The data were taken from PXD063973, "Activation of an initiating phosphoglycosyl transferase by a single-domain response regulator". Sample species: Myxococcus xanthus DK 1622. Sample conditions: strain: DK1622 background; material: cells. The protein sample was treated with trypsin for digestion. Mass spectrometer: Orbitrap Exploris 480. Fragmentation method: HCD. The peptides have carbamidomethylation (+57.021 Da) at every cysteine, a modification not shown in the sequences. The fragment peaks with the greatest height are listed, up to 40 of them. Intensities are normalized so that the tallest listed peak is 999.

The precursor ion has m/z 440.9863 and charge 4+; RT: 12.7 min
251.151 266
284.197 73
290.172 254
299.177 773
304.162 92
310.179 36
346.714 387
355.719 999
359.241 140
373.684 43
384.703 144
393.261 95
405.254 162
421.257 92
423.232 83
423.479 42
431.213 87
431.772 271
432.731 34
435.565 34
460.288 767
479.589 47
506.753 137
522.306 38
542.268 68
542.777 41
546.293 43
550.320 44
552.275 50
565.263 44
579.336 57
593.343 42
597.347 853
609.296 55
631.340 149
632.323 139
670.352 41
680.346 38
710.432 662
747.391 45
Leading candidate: APVGPGGAK[Methyl]DAFETSSKK (confidence 35%)
Observed mass: 1759.916 Da
Ions assigned: b10++ at 432.731, y14+++ at 479.589, y9++ at 506.753, y5+ at 550.320, y13++ at 670.352, y15++ at 747.391